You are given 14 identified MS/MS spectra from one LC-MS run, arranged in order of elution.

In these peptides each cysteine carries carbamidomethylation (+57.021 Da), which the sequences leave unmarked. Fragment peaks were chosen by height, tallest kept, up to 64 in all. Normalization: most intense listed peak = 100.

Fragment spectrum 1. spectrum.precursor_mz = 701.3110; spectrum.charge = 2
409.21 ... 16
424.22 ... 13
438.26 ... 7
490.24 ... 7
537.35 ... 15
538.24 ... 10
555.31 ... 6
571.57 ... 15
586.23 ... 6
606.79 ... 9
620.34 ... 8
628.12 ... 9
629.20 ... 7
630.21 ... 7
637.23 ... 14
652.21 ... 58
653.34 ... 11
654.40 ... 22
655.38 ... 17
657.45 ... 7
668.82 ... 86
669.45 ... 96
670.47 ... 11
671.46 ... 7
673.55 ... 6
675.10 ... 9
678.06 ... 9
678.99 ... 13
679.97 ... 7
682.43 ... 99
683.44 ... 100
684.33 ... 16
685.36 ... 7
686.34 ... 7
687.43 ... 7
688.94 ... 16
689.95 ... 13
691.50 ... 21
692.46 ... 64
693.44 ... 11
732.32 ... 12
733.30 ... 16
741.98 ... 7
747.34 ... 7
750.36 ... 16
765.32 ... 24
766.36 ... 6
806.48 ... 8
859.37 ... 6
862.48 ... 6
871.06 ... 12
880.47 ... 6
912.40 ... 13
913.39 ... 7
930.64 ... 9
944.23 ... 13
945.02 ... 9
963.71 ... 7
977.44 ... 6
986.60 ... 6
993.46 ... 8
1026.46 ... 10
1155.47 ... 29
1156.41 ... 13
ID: VM[Oxidation]ENFINESM[Oxidation]R (confidence 99%)
From protein: Aromatase (CYP19A1, O46512)
Protein's organism: Equus caballus
Peaks accounted for: {"409.21": "y3", "490.24": "b4", "538.24": "y4", "620.34": "b5-NH3", "637.23": "b5", "652.21": "y5", "653.34": "y5 iso1", "692.46": "prec-H2O^2", "732.32": "b6-H2O", "733.30": "b6-NH3", "747.34": "y6-H2O", "750.36": "b6", "765.32": "y6", "766.36": "y6 iso1", "912.40": "y7", "913.39": "y7 iso1", "993.46": "b8", "1026.46": "y8", "1155.47": "y9", "1156.41": "y9 iso1"}

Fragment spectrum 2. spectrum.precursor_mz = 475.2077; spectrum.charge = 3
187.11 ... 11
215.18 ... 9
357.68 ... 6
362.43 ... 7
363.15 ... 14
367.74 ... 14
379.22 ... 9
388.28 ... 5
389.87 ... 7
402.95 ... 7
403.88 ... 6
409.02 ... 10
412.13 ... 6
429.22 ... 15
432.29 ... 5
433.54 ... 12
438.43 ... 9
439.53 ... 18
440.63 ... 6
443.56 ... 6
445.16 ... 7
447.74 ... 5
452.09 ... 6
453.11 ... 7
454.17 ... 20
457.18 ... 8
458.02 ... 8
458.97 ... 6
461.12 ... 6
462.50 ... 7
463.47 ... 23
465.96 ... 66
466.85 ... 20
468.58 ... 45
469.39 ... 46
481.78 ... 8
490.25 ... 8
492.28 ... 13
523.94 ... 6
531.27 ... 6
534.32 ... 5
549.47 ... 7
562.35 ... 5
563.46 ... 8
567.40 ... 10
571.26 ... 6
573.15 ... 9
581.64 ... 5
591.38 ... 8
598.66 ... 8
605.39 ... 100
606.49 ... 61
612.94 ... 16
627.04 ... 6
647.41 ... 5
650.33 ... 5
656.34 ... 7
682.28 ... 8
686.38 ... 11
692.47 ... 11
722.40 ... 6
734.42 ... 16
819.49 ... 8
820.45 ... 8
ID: M[Oxidation]CHPSIDGFTSR (confidence 99%)
From protein: Carbamoyl-phosphate synthase [ammonia], mitochondrial (CPS1, A0A5F5PLR6)
Protein's organism: Equus caballus
Peaks accounted for: {"363.15": "y3", "429.22": "b7^2", "445.16": "b3", "458.02": "b8^2", "469.39": "prec-H2O^3", "490.25": "y9^2", "492.28": "y4-H2O", "531.27": "b9^2", "567.40": "y5", "682.28": "y6"}

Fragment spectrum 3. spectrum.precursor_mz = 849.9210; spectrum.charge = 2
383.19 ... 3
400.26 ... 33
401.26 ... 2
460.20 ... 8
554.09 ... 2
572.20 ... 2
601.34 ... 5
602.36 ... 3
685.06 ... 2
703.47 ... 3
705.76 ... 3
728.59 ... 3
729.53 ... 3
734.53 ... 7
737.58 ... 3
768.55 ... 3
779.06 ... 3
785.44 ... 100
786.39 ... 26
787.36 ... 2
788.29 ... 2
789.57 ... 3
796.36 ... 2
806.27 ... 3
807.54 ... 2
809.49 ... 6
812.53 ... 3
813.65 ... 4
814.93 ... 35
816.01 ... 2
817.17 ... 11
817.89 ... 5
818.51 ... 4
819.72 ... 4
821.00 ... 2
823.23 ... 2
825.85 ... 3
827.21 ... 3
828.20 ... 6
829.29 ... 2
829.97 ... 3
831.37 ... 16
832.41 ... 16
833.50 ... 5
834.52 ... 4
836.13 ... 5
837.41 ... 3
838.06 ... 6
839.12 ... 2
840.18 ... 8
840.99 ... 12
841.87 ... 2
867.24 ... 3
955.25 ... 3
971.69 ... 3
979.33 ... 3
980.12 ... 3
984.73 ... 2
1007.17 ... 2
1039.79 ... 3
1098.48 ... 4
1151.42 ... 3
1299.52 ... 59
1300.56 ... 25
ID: ARFPEHELGFDPQR (confidence 90%)
From protein: Hypoxia up-regulated protein 1 (HYOU1, A0A9L0R567)
Protein's organism: Equus caballus
Peaks accounted for: {"383.19": "y3-NH3", "400.26": "y3", "401.26": "y3 iso1", "601.34": "b5", "832.41": "y7", "833.50": "y7 iso1", "840.99": "prec-H2O^2", "1098.48": "y9", "1299.52": "b11", "1300.56": "b11 iso1"}

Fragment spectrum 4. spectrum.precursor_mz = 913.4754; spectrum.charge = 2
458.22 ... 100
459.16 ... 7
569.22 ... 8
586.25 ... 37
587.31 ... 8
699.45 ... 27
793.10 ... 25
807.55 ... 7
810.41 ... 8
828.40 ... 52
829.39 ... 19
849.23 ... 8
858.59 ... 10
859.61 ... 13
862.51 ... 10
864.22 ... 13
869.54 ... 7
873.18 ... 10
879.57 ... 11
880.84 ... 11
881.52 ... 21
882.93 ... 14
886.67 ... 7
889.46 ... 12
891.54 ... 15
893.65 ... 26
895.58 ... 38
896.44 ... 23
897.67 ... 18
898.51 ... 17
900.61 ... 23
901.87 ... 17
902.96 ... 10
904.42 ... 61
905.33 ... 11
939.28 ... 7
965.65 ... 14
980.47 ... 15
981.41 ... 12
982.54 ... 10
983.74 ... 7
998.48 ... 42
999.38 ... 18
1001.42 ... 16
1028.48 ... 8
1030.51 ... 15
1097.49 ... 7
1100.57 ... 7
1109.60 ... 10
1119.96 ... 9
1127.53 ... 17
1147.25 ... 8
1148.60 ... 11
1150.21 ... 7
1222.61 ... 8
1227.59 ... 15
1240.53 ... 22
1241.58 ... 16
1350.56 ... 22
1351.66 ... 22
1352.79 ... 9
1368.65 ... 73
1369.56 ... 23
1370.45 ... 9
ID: LQTQQTQGIELQPGER (confidence 90%)
From protein: Beta-mannosidase (MANBA, A0A9L0TSA5)
Protein's organism: Equus caballus
Peaks accounted for: {"458.22": "y4", "459.16": "y4 iso1", "569.22": "y5-NH3", "586.25": "y5", "587.31": "y5 iso1", "699.45": "y6", "793.10": "y14^2", "828.40": "y7 or b7", "904.42": "prec-H2O^2", "980.47": "b9-H2O or y9-H2O", "998.48": "y9", "999.38": "y9 iso1", "1109.60": "b10-H2O or y10-NH3", "1127.53": "b10", "1222.61": "b11-H2O", "1227.59": "y11", "1240.53": "b11", "1241.58": "b11 iso1", "1351.66": "b12-NH3", "1352.79": "b12-NH3 iso1", "1368.65": "b12", "1369.56": "b12 iso1"}

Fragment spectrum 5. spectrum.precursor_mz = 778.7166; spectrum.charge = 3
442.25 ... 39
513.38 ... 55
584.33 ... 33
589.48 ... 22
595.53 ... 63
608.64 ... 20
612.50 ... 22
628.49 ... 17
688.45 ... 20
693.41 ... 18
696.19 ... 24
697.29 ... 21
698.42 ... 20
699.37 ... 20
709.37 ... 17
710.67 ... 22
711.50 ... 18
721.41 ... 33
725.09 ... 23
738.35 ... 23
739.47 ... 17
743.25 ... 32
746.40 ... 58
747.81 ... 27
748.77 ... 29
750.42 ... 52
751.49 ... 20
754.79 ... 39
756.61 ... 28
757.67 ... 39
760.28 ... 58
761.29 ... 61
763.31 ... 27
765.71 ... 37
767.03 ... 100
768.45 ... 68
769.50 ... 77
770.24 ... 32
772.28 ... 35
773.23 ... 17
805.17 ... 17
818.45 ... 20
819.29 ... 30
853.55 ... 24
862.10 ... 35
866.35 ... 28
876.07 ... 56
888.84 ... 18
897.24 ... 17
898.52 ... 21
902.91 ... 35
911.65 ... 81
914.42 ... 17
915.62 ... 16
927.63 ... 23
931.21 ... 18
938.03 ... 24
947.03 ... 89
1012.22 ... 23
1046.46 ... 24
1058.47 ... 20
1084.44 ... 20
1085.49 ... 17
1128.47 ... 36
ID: KLQELSSQTCM[Oxidation]ADELAAPTPK (confidence 99%)
From protein: Fatty acid synthase (FASN, F7DDN1)
Protein's organism: Equus caballus
Peaks accounted for: {"442.25": "y4", "513.38": "y5", "584.33": "y6", "612.50": "b5", "688.45": "b12-H2O^2", "710.67": "y13^2", "754.79": "b13^2", "818.45": "y15^2", "819.29": "b14^2", "862.10": "y16^2", "876.07": "b15^2", "911.65": "b16^2", "914.42": "b8", "947.03": "b17^2"}

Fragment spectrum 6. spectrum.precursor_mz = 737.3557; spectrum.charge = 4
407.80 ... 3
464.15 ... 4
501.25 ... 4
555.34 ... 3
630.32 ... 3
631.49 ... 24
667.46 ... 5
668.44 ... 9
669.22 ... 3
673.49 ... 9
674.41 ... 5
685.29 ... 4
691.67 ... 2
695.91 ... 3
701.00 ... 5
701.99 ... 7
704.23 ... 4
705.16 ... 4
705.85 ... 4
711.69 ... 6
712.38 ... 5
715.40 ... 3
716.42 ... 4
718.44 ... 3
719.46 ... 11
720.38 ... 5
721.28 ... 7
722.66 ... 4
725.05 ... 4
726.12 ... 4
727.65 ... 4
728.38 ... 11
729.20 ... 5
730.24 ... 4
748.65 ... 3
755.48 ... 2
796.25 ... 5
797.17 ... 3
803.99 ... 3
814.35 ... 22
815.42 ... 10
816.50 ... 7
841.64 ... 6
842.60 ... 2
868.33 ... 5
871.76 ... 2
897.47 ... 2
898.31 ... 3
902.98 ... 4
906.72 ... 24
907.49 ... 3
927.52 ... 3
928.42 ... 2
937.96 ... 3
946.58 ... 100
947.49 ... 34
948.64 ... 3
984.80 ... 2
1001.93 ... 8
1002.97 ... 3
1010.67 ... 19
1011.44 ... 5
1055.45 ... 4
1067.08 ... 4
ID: TQDGVALEIQPLNSQEGM[Oxidation]DNEEKEKK (confidence 90%)
From protein: Calcium-transporting ATPase (ATP2B4, A0A9L0R4P2)
Protein's organism: Equus caballus
Peaks accounted for: {"501.25": "b5", "631.49": "y16^3", "685.29": "b7", "814.35": "b8", "815.42": "b8 iso1", "906.72": "y24^3", "927.52": "b9", "928.42": "b9 iso1", "946.58": "y16^2", "1001.93": "y17-NH3^2 or y17-H2O^2", "1010.67": "y17^2", "1055.45": "b10"}

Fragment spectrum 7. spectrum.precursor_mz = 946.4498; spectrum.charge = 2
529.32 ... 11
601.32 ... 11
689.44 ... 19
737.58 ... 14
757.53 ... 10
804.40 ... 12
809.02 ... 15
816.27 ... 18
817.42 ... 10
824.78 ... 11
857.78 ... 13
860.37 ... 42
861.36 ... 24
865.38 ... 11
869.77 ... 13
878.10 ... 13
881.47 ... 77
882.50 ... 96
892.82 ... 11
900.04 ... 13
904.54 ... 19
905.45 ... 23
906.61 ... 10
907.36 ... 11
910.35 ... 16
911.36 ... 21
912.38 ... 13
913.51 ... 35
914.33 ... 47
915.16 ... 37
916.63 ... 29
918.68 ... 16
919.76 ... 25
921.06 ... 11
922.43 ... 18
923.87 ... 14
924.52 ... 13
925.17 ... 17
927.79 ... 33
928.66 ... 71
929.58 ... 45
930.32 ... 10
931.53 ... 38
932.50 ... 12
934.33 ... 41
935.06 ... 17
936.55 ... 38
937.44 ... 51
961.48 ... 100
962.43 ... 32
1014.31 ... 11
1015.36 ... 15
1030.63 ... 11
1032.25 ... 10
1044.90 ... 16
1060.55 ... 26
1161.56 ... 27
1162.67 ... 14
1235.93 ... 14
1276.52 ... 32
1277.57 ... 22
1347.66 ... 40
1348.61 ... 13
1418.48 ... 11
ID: GSNTNAADTVTGNCLLQR (confidence 99%)
From protein: Rabankyrin-5 (ANKFY1, A0A9L0SDT5)
Protein's organism: Equus caballus
Peaks accounted for: {"529.32": "y4", "689.44": "y5", "860.37": "y7", "861.36": "y7 iso1", "914.33": "b10-NH3", "931.53": "b10", "932.50": "b10 iso1", "937.44": "prec-H2O^2", "961.48": "y8", "962.43": "y8 iso1", "1015.36": "b11-NH3", "1060.55": "y9", "1161.56": "y10", "1162.67": "y10 iso1", "1276.52": "y11", "1277.57": "y11 iso1", "1347.66": "y12", "1348.61": "y12 iso1"}

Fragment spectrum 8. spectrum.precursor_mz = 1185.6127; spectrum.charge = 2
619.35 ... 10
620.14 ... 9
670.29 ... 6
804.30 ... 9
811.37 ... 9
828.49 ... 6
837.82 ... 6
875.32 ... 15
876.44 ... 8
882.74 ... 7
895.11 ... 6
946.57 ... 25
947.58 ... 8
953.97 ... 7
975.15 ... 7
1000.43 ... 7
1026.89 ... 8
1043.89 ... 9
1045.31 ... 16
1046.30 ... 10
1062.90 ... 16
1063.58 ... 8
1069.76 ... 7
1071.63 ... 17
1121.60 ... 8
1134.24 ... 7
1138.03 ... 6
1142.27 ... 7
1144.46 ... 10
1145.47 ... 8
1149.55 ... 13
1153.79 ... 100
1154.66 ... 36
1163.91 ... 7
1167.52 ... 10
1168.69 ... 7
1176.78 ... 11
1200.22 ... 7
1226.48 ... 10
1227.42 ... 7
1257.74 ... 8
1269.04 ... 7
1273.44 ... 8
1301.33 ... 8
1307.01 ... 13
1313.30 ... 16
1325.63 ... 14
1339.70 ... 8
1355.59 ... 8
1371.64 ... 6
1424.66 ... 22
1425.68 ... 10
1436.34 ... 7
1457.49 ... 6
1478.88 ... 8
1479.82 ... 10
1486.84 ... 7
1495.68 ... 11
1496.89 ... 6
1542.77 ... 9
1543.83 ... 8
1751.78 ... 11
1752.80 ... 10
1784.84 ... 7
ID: LDEEVNKGDILVVAAGQPEM[Oxidation]VK (confidence 99%)
From protein: C-1-tetrahydrofolate synthase, cytoplasmic (MTHFD1, A0A9L0SVF2)
Protein's organism: Equus caballus
Peaks accounted for: {"619.35": "y5", "804.30": "y7", "811.37": "b7-NH3", "875.32": "y8", "876.44": "y8 iso1", "1000.43": "b9", "1045.31": "y10", "1046.30": "y10 iso1", "1071.63": "y20^2", "1144.46": "y11", "1145.47": "y11 iso1", "1176.78": "prec-H2O^2", "1226.48": "b11", "1227.42": "b11 iso1", "1325.63": "b12", "1424.66": "b13", "1425.68": "b13 iso1", "1495.68": "b14", "1542.77": "y15", "1543.83": "y15 iso1", "1751.78": "b17", "1752.80": "b17 iso1", "1784.84": "y17"}

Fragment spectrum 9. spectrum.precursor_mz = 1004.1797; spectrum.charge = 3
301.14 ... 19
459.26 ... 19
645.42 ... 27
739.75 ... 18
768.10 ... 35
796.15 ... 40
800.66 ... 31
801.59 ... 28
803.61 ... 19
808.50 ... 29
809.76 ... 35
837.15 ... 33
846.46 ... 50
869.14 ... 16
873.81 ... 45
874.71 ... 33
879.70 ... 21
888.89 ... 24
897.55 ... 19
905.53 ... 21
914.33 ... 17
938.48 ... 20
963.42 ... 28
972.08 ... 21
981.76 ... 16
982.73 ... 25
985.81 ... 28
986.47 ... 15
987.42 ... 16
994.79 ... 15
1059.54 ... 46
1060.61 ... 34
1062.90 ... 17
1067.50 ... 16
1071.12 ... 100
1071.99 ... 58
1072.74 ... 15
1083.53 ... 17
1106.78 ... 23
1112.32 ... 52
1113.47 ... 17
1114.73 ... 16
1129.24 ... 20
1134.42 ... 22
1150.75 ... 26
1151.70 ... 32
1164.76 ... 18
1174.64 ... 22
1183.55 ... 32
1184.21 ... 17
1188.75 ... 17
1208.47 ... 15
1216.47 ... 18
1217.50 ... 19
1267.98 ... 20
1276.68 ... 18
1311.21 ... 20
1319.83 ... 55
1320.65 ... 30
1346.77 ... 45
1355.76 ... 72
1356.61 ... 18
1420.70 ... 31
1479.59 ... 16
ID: ALLSNTEYKVTVTPIYDDGEGVSVSAPGK (confidence 90%)
From protein: Collagen alpha-1(XIV) chain (COL14A1, A0A9L0RD15)
Protein's organism: Equus caballus
Peaks accounted for: {"301.14": "y3", "459.26": "y5", "645.42": "y7", "796.15": "y16^2", "846.46": "y17^2", "897.55": "b16^2", "905.53": "y26^3", "1134.42": "b21^2", "1174.64": "b22-H2O^2", "1183.55": "b22^2", "1217.50": "y13", "1276.68": "b24^2", "1311.21": "b25-H2O^2", "1319.83": "b12", "1320.65": "b12 iso1", "1346.77": "b26-H2O^2", "1355.76": "b26^2", "1420.70": "b13"}

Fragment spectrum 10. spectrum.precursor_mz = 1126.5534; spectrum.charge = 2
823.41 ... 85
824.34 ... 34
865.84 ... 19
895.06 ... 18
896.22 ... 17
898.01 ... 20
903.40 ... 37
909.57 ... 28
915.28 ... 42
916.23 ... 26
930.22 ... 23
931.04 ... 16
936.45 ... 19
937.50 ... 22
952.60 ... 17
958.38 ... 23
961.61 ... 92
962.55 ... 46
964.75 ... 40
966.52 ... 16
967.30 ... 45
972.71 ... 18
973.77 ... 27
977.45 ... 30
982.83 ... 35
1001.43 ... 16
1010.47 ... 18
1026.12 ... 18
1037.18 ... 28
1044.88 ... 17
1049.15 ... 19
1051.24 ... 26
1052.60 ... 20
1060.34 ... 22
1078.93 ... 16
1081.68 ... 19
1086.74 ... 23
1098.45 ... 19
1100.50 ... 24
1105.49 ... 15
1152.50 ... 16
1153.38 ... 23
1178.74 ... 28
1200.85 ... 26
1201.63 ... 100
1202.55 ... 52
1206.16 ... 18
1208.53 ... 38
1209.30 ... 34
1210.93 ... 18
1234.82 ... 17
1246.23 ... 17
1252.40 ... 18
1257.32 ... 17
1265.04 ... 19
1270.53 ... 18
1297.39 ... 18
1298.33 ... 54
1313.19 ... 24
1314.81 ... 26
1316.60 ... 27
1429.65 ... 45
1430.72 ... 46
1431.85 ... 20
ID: AVEILAQEM[Oxidation]VTDLPSSFEEK (confidence 90%)
From protein: Sterol carrier protein 2 (SCP2, A0A9L0RZ58)
Protein's organism: Equus caballus
Peaks accounted for: {"823.41": "y7", "824.34": "y7 iso1", "936.45": "y8", "1001.43": "b9", "1100.50": "b10", "1152.50": "y10", "1201.63": "b11", "1202.55": "b11 iso1", "1316.60": "b12", "1429.65": "b13", "1430.72": "b13 iso1"}

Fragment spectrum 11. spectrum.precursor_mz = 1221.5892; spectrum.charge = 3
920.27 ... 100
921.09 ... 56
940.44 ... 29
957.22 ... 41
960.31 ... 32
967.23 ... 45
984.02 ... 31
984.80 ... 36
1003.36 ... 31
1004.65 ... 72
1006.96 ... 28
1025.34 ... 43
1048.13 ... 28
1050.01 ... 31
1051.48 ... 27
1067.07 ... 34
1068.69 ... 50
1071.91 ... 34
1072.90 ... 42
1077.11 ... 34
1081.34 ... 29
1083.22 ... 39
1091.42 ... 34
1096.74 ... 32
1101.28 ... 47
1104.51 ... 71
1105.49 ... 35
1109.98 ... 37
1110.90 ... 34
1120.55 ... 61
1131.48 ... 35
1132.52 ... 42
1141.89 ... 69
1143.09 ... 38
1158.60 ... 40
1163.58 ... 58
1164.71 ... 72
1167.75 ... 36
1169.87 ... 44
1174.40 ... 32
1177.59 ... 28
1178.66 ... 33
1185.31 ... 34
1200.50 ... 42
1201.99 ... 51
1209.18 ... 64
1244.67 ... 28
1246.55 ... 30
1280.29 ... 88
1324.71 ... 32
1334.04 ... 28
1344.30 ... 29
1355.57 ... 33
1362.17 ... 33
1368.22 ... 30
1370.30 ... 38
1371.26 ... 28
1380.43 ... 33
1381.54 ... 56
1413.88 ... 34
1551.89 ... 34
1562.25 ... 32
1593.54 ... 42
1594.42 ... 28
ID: M[Oxidation]KGYSFGHPSSVAGEVVFNTGLGGYPEALTDPAYK (confidence 90%)
From protein: Carbamoyl-phosphate synthase [ammonia], mitochondrial (CPS1, A0A5F5PLR6)
Protein's organism: Equus caballus
Peaks accounted for: {"940.44": "b18-NH3^2 or b18-H2O^2", "1006.96": "y19^2", "1104.51": "y10", "1105.49": "y10 iso1", "1141.89": "b22^2", "1177.59": "b11-H2O", "1185.31": "y23^2", "1280.29": "b25^2", "1324.71": "y12", "1370.30": "y27^2", "1381.54": "y13", "1551.89": "y15", "1593.54": "b31^2"}

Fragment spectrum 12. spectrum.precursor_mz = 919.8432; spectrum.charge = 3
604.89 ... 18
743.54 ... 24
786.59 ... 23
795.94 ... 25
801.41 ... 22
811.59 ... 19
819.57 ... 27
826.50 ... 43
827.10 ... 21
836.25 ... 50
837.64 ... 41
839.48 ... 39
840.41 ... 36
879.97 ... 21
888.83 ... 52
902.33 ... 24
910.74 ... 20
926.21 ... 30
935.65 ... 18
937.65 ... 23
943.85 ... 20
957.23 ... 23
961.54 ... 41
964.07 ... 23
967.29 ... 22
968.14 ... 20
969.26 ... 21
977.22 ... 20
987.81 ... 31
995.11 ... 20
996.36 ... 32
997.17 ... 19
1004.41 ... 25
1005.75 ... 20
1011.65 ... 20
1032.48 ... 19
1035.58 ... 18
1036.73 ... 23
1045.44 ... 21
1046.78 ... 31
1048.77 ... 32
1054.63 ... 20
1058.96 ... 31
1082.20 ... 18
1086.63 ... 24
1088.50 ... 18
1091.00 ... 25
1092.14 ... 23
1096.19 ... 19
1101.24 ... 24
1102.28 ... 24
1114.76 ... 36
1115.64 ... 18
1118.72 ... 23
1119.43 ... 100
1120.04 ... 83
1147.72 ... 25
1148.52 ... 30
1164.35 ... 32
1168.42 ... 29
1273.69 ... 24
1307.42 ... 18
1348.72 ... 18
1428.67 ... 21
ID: VLESDRKEPLFGISTGNLITGLAAGAK (confidence 90%)
From protein: Carbamoyl-phosphate synthase [ammonia], mitochondrial (CPS1, A0A5F5PLR6)
Protein's organism: Equus caballus
Peaks accounted for: {"786.59": "b14^2", "795.94": "y17^2", "801.41": "y9", "1011.65": "y11-NH3", "1035.58": "b19^2", "1054.63": "b9", "1114.76": "b21^2", "1273.69": "y14"}

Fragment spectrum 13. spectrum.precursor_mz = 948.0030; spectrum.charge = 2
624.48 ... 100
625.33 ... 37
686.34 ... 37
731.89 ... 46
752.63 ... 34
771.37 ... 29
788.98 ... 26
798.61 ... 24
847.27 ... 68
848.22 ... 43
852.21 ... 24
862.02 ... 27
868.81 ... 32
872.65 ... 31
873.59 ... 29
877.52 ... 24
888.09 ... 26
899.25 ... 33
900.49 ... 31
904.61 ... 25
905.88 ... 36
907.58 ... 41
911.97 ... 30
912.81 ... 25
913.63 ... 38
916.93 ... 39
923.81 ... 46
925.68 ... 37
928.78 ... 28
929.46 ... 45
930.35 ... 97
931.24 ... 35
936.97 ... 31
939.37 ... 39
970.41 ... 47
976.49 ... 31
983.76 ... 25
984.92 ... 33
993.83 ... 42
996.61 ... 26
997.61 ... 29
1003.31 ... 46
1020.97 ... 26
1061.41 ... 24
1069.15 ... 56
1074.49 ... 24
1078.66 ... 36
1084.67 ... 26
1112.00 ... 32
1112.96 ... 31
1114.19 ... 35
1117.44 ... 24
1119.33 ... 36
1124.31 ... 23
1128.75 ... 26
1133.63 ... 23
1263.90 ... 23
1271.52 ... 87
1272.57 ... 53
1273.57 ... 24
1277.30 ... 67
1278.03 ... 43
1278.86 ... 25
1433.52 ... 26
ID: TAYEISFLAQM[Oxidation]PPLGLK (confidence 90%)
From protein: Alpha-mannosidase (MAN2A1, F6VHV0)
Protein's organism: Equus caballus
Peaks accounted for: {"624.48": "y6", "625.33": "y6 iso1", "771.37": "y7", "862.02": "y15^2", "899.25": "y8", "939.37": "prec-H2O^2", "970.41": "y9", "996.61": "b9", "1271.52": "b11", "1272.57": "b11 iso1"}

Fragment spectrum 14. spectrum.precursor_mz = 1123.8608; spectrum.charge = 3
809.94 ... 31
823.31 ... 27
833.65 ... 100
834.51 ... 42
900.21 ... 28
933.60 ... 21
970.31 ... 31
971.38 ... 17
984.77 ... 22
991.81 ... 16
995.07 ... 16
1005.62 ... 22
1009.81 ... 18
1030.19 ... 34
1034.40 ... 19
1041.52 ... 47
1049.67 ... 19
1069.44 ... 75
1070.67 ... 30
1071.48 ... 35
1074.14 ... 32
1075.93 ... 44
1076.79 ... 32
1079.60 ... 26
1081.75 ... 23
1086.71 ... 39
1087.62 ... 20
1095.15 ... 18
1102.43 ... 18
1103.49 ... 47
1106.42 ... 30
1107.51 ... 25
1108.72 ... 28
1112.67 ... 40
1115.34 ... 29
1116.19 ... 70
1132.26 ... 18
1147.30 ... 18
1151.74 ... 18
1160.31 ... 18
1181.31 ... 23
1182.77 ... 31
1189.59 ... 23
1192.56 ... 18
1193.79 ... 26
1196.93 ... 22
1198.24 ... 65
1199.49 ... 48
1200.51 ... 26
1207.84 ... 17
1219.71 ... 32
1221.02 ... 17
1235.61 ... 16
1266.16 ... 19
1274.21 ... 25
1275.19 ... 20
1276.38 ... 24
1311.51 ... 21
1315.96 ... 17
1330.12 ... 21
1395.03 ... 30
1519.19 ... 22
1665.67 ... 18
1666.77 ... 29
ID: GKFPLYNLGFGQNVDFNFLEVM[Oxidation]SM[Oxidation]ENNGR (confidence 90%)
From protein: Inter-alpha-trypsin inhibitor heavy chain H1 (ITIH1, A0A9L0S1S1)
Protein's organism: Equus caballus
Peaks accounted for: {"823.31": "y7", "933.60": "b8", "970.31": "y8", "971.38": "y8 iso1", "1030.19": "b18^2", "1069.44": "y9", "1086.71": "b19^2", "1198.24": "y10", "1274.21": "b22^2", "1311.51": "y11", "1519.19": "y26^2"}

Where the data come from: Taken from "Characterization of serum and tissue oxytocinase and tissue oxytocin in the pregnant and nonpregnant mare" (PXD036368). Organism(s): Equus caballus. Digestion of the proteins employed trypsin. Mass spectrometer used: Orbitrap Fusion. Low-resolution MS/MS; allow 0.5 m/z on fragment masses.